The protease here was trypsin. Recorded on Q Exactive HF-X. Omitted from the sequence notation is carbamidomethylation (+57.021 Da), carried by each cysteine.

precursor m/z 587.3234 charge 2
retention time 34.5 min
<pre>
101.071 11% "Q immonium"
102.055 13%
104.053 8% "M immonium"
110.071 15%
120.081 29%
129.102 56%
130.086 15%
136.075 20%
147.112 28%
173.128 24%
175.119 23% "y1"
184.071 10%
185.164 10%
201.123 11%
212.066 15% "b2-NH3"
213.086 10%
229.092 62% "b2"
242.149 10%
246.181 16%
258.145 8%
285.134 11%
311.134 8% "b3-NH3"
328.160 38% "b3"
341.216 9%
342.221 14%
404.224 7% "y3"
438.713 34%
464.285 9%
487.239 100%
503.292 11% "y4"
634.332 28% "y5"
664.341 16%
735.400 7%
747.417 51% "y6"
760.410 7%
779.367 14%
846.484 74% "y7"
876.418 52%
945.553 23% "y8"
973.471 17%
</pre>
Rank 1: NNVVLMVTQR, probability 0.99
Elemental formula: C49H88N16O15S
Calculated mass: 1172.6336 Da
Mass error: -1.1 ppm
Explained intensity: 39%
Measured neutral mass: 1172.632 Da
Order taken from the database: T8-Q9